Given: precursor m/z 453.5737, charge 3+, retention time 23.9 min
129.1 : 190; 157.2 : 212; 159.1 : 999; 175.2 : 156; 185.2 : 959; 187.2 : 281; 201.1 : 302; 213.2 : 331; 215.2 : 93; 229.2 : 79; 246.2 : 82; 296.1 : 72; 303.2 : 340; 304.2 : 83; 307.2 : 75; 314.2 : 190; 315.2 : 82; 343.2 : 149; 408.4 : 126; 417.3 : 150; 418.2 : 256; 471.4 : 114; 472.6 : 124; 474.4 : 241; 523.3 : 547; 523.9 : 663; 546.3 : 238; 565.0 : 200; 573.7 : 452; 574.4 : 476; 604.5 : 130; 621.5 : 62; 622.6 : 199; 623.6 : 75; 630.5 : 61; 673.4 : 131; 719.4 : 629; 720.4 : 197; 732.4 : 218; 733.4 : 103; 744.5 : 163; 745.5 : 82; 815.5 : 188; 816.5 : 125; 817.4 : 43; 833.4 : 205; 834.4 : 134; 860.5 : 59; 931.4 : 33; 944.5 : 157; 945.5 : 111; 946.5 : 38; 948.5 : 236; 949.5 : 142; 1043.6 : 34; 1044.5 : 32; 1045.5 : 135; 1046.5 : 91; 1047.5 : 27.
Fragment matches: 157.2 y1-H2O | 159.1 Imm-W | 175.2 y1 | 185.2 a2 | 213.2 b2 | 229.2 y2-NH3 | 246.2 y2 | 296.1 b3-H2O | 303.2 y3 | 314.2 b3 | 408.4 y7-H2O++ | 417.3 y7++ | 418.2 y4 | 471.4 b8++ | 523.3 y9++ | 546.3 y5 | 573.7 y10++ | 621.5 y11-H2O++ | 630.5 y11++ | 732.4 y6 | 733.4 y6 isotope | 833.4 y7 | 834.4 y7 isotope | 931.4 y8-NH3 | 948.5 y8 | 949.5 y8 isotope | 1045.5 y9 | 1046.5 y9 isotope
Leading candidate: VITPDTWKDGAR
P(correct): 99%
Lower-ranked matches: -
Molecular formula: C60H95N17O19
Monoisotopic mass: 1357.6990 Da
Protein: Cysteine-rich PDZ-binding protein (Cript, O70333)
Position in protein: 13-24

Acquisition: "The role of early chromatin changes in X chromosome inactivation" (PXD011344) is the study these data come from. Species of origin: Mus musculus. Experimental condition: strain: TX1072 female embryonic stem cell line or derived clone; material: embryonic stem cell nuclear extract; extract: anti-FLAG immunoprecipitation, on-bead digest. Digest: trypsin. The mass spectrometer used was Orbitrap Fusion, with HCD as the fragmentation method. The fragment scans are low resolution (about ±0.5 m/z).